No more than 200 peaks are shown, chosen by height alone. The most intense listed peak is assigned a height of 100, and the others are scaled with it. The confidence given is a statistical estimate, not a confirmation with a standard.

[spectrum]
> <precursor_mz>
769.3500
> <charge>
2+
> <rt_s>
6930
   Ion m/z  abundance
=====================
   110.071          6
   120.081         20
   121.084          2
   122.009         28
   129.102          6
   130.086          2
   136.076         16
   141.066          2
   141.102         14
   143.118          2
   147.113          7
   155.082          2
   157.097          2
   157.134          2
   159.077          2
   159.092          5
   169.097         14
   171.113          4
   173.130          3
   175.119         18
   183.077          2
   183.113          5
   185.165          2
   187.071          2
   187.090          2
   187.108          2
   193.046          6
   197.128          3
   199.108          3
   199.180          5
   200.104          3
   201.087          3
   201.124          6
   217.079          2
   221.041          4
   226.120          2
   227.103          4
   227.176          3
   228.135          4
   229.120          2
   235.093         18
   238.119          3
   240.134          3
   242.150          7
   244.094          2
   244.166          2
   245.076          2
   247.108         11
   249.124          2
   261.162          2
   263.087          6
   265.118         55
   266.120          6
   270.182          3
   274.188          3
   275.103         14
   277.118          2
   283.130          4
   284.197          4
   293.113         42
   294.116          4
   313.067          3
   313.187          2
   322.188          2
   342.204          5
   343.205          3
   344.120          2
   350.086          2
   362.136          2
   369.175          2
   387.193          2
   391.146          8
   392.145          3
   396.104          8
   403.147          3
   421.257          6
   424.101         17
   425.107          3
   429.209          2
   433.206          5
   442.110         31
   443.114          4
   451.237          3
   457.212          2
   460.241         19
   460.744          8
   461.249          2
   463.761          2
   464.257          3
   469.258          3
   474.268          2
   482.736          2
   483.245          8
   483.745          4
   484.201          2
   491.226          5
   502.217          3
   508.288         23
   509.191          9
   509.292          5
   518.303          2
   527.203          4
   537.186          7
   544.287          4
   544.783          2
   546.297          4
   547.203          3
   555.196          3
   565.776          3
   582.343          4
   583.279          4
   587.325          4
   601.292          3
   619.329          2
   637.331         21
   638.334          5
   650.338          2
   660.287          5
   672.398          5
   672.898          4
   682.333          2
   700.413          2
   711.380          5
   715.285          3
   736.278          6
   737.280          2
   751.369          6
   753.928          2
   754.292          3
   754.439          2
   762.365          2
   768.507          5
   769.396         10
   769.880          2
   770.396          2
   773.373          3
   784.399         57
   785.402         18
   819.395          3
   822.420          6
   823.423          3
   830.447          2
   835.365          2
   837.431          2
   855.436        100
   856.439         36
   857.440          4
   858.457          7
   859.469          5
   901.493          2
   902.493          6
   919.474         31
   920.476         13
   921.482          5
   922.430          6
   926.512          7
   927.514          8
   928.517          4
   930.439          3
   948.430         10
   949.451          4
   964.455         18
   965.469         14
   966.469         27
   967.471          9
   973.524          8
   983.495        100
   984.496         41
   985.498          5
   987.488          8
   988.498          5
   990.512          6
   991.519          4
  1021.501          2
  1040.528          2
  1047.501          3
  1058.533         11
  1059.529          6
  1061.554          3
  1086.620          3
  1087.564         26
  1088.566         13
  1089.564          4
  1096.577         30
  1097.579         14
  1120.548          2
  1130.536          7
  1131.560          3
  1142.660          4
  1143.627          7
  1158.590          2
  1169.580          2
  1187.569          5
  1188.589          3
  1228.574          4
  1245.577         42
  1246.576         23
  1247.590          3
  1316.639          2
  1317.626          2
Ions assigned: 175.119 is y1, 274.188 is y2, 421.257 is y3, 508.288 is y4, 637.331 is y5, 784.399 is y6, 855.436 is y7, 983.495 is y8, 1096.577 is y9, 1245.577 is y10, 293.113 is b2, 442.110 is b3, 555.196 is b4, 754.292 is b6, 837.431 is y7-H2O, 966.469 is y8-NH3, 483.245 is y8-H2O++, 275.103 is b2-H2O, 424.101 is b3-H2O, 537.186 is b4-H2O, 736.278 is b6-H2O, 265.118 is a2, 527.203 is a4, 200.104 is QA internal, 235.093 is C[Methylthio]I-CO internal, 242.150 is IQ internal, 249.124 is FE-CO internal, 263.087 is C[Methylthio]I internal, 277.118 is FE internal, 313.067 is YC[Methylthio] internal, 313.187 is IQA internal, 391.146 is C[Methylthio]IQ internal, 120.081 is Imm-F, 136.076 is Imm-Y, 121.084 is Imm-F iso1, 266.120 is a2 iso1, 294.116 is b2 iso1, 425.107 is b3-H2O iso1, 443.114 is b3 iso1, 483.745 is y8-H2O++ iso1, 509.292 is y4 iso1, 638.334 is y5 iso1, 737.280 is b6-H2O iso1, 785.402 is y6 iso1, 856.439 is y7 iso1, 857.440 is y7 iso2, 967.471 is y8-NH3 iso1, 984.496 is y8 iso1, 985.498 is y8 iso2, 1097.579 is y9 iso1, 1246.576 is y10 iso1, 1247.590 is y10 iso2
Proposed peptides:
1. EYC[Methylthio]IQAFESFVR (99%)
Theoretical neutral mass: 1536.6741 Da
Mass error: +7.4 ppm
Source protein: Cullin-associated NEDD8-dissociated protein 1 (Cand1, P97536)
Location: 273-284
Precursor neutral mass: 1536.685 Da
Order not fixed by the main ion series: E1-Y2

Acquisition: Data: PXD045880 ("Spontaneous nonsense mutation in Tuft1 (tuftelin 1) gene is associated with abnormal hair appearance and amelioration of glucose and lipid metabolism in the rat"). Organism: Rattus norvegicus. Sample conditions: strain: BXH6 recombinant inbred; material: liver; genotype: wild type. Protease for the digest: trypsin. Fragmentation was carried out by HCD, with Orbitrap Exploris 480 as the instrument.